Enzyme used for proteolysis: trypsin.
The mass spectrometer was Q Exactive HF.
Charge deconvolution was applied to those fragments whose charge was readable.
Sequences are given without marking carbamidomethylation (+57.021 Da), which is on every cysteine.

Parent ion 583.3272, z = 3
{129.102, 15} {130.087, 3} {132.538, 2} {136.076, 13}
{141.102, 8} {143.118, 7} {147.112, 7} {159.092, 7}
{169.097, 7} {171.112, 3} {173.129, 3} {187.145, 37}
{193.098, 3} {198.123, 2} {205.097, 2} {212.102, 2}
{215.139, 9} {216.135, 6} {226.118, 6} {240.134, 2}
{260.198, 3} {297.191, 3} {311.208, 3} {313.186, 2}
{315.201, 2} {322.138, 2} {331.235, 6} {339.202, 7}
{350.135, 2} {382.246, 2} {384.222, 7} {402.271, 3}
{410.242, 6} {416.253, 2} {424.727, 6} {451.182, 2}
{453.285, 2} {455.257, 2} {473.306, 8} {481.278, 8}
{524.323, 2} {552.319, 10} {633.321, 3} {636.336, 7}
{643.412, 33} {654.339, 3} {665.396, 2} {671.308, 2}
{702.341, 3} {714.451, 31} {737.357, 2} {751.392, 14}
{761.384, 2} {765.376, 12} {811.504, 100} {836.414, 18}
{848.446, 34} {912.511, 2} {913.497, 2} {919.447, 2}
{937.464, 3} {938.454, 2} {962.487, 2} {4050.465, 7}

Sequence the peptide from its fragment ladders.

In neutral form, the 3+ precursor at m/z 583.3272 has a mass of 1746.960 Da.

Reading the y ions from the C-terminus, with water plus a proton (19.018) as the start:
y1 147.112: +128.094 = K
y2 260.198: +113.086 = L/I
y3 331.235: +71.037 = A
y4 402.271: +71.036 = A
y5 473.306: +71.035 = A
y7 643.412: +170.106 = a gap that fits A + V, or G + L/I (order open)
y8 714.451: +71.039 = A
y9 811.504: +97.053 = P
MH+ minus the last y ion: 936.46 = residues left unassigned

b ladder, read from the N-terminal end, beginning with a proton (1.007):
b2 216.135: +215.128 = a gap that fits K + S (order open)
b3 315.201: +99.066 = V
b4 416.253: +101.052 = T
b6 636.336: +220.083 = a gap that fits G + Y (order open)
b7 765.376: +129.040 = E
b8 836.414: +71.038 = A
b9 937.464: +101.050 = T

Together the steps give {215.128}VT{220.083}EATPA{170.106}AAALK, with each open stretch written as its mass. L stands for leucine or isoleucine, which have the same mass.

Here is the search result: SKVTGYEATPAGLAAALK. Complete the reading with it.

The gap of 215.128 is SK, calculated 215.127.
The gap of 220.083 is GY, calculated 220.085.
The gap of 170.106 is GL, calculated 170.106.
Its calculated mass is 1746.952 Da, and the precursor gives 1746.960.

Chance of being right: 99%
Interpreted peaks:
  147.112 y(1)
  260.198 y(2)
  331.235 y(3)
  402.271 y(4)
  473.306 y(5)
  643.412 y(7)
  714.451 y(8)
  811.504 y(9)
  216.135 b(2)
  315.201 b(3)
  416.253 b(4)
  636.336 b(6)
  765.376 b(7)
  836.414 b(8)
  937.464 b(9)
  129.102 y(1)-H2O
  130.087 y(1)-NH3
  198.123 b(2)-H2O
  297.191 b(3)-H2O
  455.257 b(5)-H2O
  919.447 b(9)-H2O
  141.102 internal PA-CO
  143.118 internal GL-CO
  169.097 internal PA
  171.112 internal GL
  226.118 internal PAG
  313.186 internal AGLA
  322.138 internal TGY
  339.202 internal PAGL
  350.135 internal GYE
  410.242 internal PAGLA
  451.182 internal TGYE
  481.278 internal PAGLAA
  136.076 imm(Y)